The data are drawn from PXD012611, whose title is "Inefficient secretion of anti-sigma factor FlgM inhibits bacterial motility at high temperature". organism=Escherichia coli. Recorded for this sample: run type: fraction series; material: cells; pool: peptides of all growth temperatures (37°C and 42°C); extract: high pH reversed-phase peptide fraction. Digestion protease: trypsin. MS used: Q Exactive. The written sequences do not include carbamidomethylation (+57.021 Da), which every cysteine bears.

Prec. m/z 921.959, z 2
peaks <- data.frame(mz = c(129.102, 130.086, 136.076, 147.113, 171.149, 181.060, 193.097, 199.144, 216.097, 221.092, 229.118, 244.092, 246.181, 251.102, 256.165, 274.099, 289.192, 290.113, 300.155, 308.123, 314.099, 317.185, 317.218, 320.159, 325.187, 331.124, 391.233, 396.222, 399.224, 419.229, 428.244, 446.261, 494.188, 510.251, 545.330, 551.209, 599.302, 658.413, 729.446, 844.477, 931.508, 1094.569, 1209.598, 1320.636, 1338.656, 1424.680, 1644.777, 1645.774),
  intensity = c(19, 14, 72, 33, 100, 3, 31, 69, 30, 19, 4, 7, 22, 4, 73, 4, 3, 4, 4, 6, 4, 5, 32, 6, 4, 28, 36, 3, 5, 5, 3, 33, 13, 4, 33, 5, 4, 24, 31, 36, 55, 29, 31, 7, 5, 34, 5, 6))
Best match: VVGYSQDYSN(deam)AIVEAVK (0.99)
Formula: C82H127N19O29
Monoisotopic mass: 1841.9047 Da
Matched intensity: 95%
Protein: Glutamate/aspartate import solute-binding protein (gltI, P37902)
Position in protein: 62-78
Observed mass: 1841.903 Da
Stretches of unproven order: S5-Q6
Peak identities:
- 129.102: y1-H2O
- 130.086: y1-NH3
- 136.076: imm Y
- 147.113: y1
- 171.149: a2
- 193.097: internal GY-CO
- 199.144: b2
- 216.097: internal SQ
- 221.092: internal GY
- 229.118: internal VE
- 244.092: internal QD
- 246.181: y2
- 251.102: internal YS
- 256.165: b3
- 290.113: internal GYS-H2O
- 300.155: internal N(deam)AI
- 308.123: internal GYS
- 317.218: y3
- 320.159: internal VGY
- 331.124: internal SQD
- 391.233: a4
- 399.224: internal N(deam)AIV
- 419.229: b4
- 446.261: y4
- 494.188: internal YSQD
- 545.330: y5
- 658.413: y6
- 729.446: y7
- 844.477: y8
- 931.508: y9
- 1094.569: y10
- 1209.598: y11
- 1320.636: y12-NH3
- 1424.680: y13
- 1644.777: y15
- 1645.774: y15 isotope